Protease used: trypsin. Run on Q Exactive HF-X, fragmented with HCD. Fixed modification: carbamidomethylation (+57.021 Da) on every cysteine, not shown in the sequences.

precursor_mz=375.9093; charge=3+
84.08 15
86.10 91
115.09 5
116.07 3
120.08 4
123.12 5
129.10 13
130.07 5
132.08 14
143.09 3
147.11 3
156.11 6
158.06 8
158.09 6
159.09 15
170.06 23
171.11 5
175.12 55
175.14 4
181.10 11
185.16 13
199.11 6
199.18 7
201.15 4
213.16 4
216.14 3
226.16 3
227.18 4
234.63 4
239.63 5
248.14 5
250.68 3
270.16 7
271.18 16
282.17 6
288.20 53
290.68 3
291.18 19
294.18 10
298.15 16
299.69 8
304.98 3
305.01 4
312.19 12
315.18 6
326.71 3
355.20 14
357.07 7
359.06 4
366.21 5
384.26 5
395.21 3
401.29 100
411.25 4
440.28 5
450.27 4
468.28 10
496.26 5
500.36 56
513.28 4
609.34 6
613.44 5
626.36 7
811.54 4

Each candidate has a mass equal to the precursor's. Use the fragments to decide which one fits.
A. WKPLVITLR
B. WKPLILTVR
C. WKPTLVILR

Option C.

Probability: 0.99
What each peak is:
84.08  Imm-K-NH3
86.10  Imm-L/I
158.09  b2++
159.09  Imm-W
171.11  internal PT-CO
175.12  y1+
181.10  internal PT-H2O
185.16  internal LV-CO
199.11  internal PT
199.18  internal IL-CO
201.15  y3++
213.16  internal LV
226.16  internal KP
227.18  internal IL
248.14  b4-H2O++
250.68  y4++
271.18  y2-NH3+
288.20  y2+
294.18  internal PTL-H2O
298.15  b2-NH3+
312.19  internal PTL
315.18  b2+
384.26  y3-NH3+
395.21  b3-NH3+
401.29  y3+
411.25  b7-NH3++
440.28  internal KPTL
496.26  b4-NH3+
500.36  y4+
513.28  b4+
609.34  b5-NH3+
613.44  y5+
626.36  b5+
811.54  y7+